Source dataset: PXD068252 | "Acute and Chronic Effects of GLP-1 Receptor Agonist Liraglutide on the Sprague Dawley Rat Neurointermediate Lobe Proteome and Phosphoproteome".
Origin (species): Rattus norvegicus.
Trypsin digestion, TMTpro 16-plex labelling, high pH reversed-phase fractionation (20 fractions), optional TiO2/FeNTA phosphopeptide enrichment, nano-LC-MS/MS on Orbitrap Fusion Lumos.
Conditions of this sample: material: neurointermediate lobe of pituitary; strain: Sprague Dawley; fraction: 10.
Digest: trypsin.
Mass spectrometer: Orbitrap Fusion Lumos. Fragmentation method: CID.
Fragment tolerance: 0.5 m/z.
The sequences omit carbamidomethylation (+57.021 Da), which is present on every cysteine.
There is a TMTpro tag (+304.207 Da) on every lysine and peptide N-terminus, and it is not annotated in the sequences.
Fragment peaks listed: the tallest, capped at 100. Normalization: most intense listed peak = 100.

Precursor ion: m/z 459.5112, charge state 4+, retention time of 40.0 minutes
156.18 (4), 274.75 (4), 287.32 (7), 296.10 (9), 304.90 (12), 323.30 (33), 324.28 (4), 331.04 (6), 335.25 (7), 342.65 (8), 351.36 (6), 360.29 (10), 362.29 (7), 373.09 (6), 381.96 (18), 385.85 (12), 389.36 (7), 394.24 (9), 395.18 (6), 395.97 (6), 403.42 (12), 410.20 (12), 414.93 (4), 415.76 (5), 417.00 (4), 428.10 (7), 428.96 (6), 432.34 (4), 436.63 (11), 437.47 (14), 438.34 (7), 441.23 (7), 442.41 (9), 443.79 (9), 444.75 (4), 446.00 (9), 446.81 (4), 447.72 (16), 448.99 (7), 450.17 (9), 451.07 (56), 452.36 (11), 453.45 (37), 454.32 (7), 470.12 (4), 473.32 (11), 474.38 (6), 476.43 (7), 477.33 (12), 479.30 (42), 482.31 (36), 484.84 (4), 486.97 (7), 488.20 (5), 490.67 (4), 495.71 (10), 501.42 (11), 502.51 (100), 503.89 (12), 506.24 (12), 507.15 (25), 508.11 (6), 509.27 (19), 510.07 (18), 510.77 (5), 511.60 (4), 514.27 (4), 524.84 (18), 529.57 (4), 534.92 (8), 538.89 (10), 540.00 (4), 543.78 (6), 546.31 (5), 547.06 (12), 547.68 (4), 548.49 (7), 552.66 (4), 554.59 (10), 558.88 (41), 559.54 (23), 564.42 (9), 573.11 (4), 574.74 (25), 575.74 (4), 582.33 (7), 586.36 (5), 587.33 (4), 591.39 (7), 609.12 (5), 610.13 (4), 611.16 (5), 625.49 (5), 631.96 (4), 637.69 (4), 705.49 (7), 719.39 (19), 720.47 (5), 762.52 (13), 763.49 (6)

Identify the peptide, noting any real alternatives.
GDNQILQHHVLTR
P(correct): 99%

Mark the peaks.
m/z 362.29: b(1)
m/z 381.96: y(6) 2+
m/z 389.36: y(3)
m/z 446.00: y(7) 2+
m/z 473.32: b(6) 2+
m/z 477.33: b(2)
m/z 502.51: y(8) 2+
m/z 558.88: y(9) 2+
m/z 591.39: b(3)
m/z 625.49: y(5)
m/z 719.39: b(4)
m/z 720.47: b(4) isotope
m/z 762.52: y(6)
m/z 763.49: y(6) isotope

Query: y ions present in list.
y3, y5, y6, y7, y8 and y9.

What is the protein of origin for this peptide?
Stonin-2 (Ston2, D4AB66), residues 583 to 595.

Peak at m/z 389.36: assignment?
Ion y(3) is the peak at m/z 389.36: the last 3 residues (LTR), charge 1+.

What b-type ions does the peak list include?
b1, b2, b3, b4 and b6.